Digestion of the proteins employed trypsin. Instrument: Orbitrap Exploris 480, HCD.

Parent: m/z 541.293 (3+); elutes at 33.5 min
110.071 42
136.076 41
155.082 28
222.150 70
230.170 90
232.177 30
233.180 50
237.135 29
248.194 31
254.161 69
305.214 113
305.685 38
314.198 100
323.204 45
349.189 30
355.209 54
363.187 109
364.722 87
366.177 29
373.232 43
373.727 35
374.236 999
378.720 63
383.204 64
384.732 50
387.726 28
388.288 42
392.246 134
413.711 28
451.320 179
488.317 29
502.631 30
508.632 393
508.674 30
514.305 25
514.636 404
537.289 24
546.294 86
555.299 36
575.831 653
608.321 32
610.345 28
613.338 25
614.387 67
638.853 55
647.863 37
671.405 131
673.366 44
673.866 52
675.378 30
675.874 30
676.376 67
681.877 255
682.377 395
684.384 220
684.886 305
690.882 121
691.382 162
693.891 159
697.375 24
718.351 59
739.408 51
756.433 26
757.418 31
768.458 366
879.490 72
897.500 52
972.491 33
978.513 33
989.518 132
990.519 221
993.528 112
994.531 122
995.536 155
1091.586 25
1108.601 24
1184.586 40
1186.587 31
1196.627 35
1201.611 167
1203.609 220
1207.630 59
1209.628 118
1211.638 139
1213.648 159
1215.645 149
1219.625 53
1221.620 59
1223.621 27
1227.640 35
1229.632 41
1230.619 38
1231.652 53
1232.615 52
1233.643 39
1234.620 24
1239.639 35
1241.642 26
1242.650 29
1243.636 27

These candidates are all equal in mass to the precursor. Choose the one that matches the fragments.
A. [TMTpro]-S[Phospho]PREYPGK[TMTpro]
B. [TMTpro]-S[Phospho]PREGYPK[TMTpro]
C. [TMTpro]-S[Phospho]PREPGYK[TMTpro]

C, namely [TMTpro]-S[Phospho]PREPGYK[TMTpro]. b and y ions matched to peaks: 6 for A, 6 for B and 8 for C.

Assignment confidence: 99%
Peak identities: 136.076 Imm-Y | 305.214 tag ion | 314.198 b3-H3PO4++ | 363.187 b3++ | 378.720 b4-H3PO4++ | 383.204 internal-PRE | 384.732 y4++ | 451.320 y1 | 508.632 prec-H3PO4+++ | 537.289 b7-H3PO4++ | 575.831 y7++ | 614.387 y2 | 671.405 y3 | 697.375 a3 | 756.433 b4-H3PO4 | 768.458 y4 | 879.490 y5-H2O | 897.500 y5